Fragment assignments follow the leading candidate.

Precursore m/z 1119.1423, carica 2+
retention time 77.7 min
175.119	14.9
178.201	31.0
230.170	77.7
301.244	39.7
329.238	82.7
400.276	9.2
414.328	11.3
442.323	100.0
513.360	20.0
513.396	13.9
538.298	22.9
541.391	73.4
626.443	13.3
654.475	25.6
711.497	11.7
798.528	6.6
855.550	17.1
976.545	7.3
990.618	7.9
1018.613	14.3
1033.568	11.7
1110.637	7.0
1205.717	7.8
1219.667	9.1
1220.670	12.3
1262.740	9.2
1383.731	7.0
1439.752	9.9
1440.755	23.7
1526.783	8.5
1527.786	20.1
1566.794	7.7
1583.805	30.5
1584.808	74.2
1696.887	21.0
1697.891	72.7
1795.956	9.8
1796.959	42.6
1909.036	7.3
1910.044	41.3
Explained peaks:
y1	175.119
cleaved tag	230.170
a1	301.244
b1	329.238
a2	414.328
b2	442.323
a3	513.396
y4	538.298
b3	541.391
b4	654.475
b5	711.497
b6	798.528
b7	855.550
y8	976.545
a8	990.618
b8	1018.613
y9	1033.568
precursor-NH3(2+)	1110.637
y11	1219.667
y11 iso1	1220.670
y13	1439.752
y14	1526.783
y15	1583.805
y16	1696.887
y17	1795.956
y18	1909.036
Rank 1: [+229.1629]-VLVLGSGYVSGPVLEYLSR
Probability: 0.99
Modified residues: a TMT 6/10/11-plex tag on the N-terminus; Calculated mass: 2236.2670 Da; Error: +1.4 ppm; Explained intensity: 63%; Backbone bonds with an ion: 12 of 18; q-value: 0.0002; Species: Mus musculus; Residues whose order the peaks leave open: V9-S10, P12-E15, Y16-S18

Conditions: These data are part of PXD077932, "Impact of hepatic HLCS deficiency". Sample organism: Mus musculus. Experimental condition: run type: fraction series; material: liver; genotype: Hlcs floxed; time: 24 h fasted; tmt mix: eGFP-injected control and iCre-injected Hlcs liver knockout; fraction: 24. Digestion protease: trypsin. MS/MS on Orbitrap Fusion Lumos, fragmentation by HCD.